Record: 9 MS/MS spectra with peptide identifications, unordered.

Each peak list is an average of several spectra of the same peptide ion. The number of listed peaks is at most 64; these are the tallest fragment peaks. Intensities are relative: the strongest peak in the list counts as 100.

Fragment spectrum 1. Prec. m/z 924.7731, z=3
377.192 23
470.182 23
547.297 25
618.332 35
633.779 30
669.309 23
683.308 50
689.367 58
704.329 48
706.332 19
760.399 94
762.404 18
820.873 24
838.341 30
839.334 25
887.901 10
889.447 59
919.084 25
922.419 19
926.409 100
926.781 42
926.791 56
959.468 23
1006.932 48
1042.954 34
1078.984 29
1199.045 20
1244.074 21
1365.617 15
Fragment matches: y3 +MAR at 377.19; y5 +AV at 547.30; y6 +A at 618.33; y7 +A at 689.37; y8 +A at 760.40; y9 +E at 889.45; y14^2 at 704.33; y24^2 at 1244.07; b11^2 at 633.78; b12 +V at 1365.62; b12^2 at 683.31; b15^2 +AGF at 820.87; b18^2 +DQE at 1006.93; prec-17^3 at 919.08
Best match: WVSGDNHVEELVAGFDQEAAAAVMAR
ID confidence: probable

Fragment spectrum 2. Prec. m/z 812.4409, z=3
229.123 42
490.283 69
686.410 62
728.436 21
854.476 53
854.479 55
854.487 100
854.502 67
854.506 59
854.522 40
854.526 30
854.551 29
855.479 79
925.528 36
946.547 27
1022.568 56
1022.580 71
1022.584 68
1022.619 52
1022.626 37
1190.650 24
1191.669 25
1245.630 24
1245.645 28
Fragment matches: y4 at 490.28; y6 +PV at 686.41; y8 +PA at 854.49; y9 +A at 925.53; y10 +P at 1022.58; y12 +PA at 1190.65; y15^2 +PPA at 728.44; b2 +VE at 229.12; b13 at 1245.65; y12 iso1 at 1191.67
Best match: VEAPAAKPESPPAPAPAPAPVPAFR
ID confidence: probable

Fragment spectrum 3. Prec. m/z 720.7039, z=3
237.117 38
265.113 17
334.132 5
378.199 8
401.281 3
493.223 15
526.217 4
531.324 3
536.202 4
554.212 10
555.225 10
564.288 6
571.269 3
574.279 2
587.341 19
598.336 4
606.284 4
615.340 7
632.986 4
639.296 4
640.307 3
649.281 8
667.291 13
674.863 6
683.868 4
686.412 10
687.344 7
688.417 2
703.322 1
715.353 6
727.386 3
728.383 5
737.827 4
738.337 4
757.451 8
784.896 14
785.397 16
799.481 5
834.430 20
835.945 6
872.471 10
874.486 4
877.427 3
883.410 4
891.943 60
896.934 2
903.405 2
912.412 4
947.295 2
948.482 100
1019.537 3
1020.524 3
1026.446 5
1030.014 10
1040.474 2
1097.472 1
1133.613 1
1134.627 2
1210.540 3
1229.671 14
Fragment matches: y3 +LLR at 401.28; y5 +GE at 587.34; y6 +V at 686.41; y7 +A at 757.45; y8 +D at 872.47; y9 +F at 1019.54; y11 +PL at 1229.67; y11^2 at 615.34; y12^2 +H at 683.87; y13^2 +S at 727.39; y14^2 +D at 784.90; y15^2 +V at 834.43; y16^2 +D at 891.94; y17^2 +L at 948.48; y18^2 +Y at 1030.01; b2 +TY at 265.11; b3 +L at 378.20; b4 +D at 493.22; b10^2 at 571.27; y12-18^2 at 674.86; b5-18 at 574.28; a2 at 237.12; int(FDA) at 334.13; y14^2 iso1 at 785.40; y9 iso1 at 1020.52
Best match: TYLDVDSHPLFDAVGELLR
ID confidence: confident

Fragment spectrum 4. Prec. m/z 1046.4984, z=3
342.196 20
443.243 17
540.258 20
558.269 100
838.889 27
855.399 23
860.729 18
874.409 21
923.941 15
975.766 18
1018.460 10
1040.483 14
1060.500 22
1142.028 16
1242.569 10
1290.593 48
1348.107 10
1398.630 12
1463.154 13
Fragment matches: y14^2 at 838.89; y15^2 +A at 874.41; y16^2 +V at 923.94; y18^2 +C(+57.02)I at 1060.50; y19^2 +Y at 1142.03; y22^2 +PAE at 1290.59; y23^2 +D at 1348.11; y24^2 +T at 1398.63; y25^2 +E at 1463.15; y25^3 at 975.77; b3 +VIE at 342.20; b4 +T at 443.24; b5 +D at 558.27; b8 +PAE at 855.40; b9 +Y at 1018.46; b5-18 at 540.26; prec-18^3 at 1040.48
Best match: VIETDPAEYC(+57.02)IVAPDTEIFC(+57.02)DGEPIKR
ID confidence: probable

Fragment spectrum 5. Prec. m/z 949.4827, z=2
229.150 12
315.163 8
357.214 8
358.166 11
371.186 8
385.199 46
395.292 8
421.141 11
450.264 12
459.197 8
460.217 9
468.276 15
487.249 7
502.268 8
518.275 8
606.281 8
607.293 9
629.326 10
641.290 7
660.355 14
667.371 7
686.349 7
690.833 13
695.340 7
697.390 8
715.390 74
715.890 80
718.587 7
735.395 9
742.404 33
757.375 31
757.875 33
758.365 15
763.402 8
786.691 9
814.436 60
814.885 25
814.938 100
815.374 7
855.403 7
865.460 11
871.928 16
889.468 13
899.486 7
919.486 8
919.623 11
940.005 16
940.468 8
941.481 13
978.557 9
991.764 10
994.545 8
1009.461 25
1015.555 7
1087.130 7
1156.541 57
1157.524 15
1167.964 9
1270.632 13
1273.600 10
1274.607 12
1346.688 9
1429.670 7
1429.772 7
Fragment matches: y4 at 518.28; y6 +AA at 660.36; y9 +SFD at 1009.46; y10 +F at 1156.54; y13^2 +PFL at 757.38; y14^2 +D at 814.89; b4 at 385.20; b6 +PF at 629.33; b7 +L at 742.40; b8 +F at 889.47; a4 at 357.21; prec-18^2 at 940.47; y13^2 iso1 at 757.88; y13^2 iso2 at 758.37; y14^2 iso1 at 815.37
Best match: VGIDPFLFSFDAAEELK
ID confidence: probable

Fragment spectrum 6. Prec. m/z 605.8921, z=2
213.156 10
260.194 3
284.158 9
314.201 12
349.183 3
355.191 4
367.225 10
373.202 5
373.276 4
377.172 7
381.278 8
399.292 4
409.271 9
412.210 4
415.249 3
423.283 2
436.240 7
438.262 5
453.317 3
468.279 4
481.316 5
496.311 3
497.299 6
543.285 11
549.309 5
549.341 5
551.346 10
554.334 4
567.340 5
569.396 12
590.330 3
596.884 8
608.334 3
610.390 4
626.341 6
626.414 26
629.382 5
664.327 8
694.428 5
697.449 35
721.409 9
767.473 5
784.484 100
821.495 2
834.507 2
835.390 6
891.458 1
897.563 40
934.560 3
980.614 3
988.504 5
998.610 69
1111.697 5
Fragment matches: y2 +LK at 260.19; y3 +L at 373.28; y5 +PV at 569.40; y6 +G at 626.41; y7 +A at 697.45; y8 +S at 784.48; y9 +L at 897.56; y10 +T at 998.61; y11 +L at 1111.70; b2 +VL at 213.16; b3 +T at 314.20; y10-18 at 980.61; b4-18 at 409.27; b5-18 at 496.31; b6-18 at 567.34; b8-18 at 721.41; prec-18^2 at 596.88; int(GPVL) at 367.23; int(TLSA) at 373.20; int(LTLS) at 415.25; int(PVLL) at 423.28
Best match: VLTLSAGPVLLK
ID confidence: confident

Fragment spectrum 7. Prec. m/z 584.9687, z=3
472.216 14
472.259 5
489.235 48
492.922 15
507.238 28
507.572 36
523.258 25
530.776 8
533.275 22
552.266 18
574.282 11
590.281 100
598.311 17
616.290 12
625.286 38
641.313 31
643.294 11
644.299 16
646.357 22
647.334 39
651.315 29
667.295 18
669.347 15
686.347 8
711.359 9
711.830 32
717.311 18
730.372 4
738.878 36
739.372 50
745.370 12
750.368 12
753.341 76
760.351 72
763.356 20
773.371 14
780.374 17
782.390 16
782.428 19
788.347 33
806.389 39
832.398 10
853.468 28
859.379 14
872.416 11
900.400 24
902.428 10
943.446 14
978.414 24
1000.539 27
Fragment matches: y4 at 489.24; y5 +T at 590.28; y6 +Y at 753.34; y7 +F at 900.40; y14^2 at 763.36; b6 at 598.31; b7 +A at 669.35; b8 +L at 782.43; b9 +A at 853.47; b10 +F at 1000.54; y4-17 at 472.22
Best match: VKPGESALAFYTAENR
ID confidence: confident

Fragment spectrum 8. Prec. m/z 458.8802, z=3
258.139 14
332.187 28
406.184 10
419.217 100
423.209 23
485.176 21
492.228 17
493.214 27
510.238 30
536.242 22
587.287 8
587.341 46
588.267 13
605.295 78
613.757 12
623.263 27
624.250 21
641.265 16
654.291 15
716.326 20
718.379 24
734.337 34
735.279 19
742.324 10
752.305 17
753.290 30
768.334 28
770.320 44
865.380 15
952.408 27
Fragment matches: y3 +GQK at 332.19; y4 +S at 419.22; y5 +W at 605.30; y6 +E at 734.34; y7 +M at 865.38; y8 +S at 952.41; b3 +WVH at 423.21; b4 +S at 510.24; b6 +ME at 770.32; y2-17 at 258.14; y5-18 at 587.29; y5-17 at 588.27; y6-18 at 716.33; b4-18 at 492.23; b5-18 at 623.26; b6-18 at 752.31; a6 at 742.32; int(HSME) at 485.18
Best match: WVHSMEWSGQK
ID confidence: confident

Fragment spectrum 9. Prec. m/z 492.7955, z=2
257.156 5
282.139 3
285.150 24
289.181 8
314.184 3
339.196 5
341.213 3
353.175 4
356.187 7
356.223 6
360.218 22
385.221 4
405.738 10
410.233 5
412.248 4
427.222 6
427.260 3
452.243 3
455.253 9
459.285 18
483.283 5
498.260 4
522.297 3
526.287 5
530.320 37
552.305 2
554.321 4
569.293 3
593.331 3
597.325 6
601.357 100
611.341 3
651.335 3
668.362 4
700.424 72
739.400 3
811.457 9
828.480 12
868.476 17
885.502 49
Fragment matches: y3 +AAK at 289.18; y4 +A at 360.22; y5 +V at 459.29; y6 +A at 530.32; y7 +A at 601.36; y8 +V at 700.42; y9 +Q at 828.48; y10 +G at 885.50; b3 +VGQ at 285.15; b5 +VA at 455.25; b6 +A at 526.29; y9-17 at 811.46; y10-17 at 868.48; a3 at 257.16; a5 at 427.26; int(VAAV) at 341.21; int(GQVA) at 356.19
Best match: VGQVAAVAAAK
ID confidence: confident

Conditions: The biological source of the sample is Zea mays. Fragmentation mode: CID.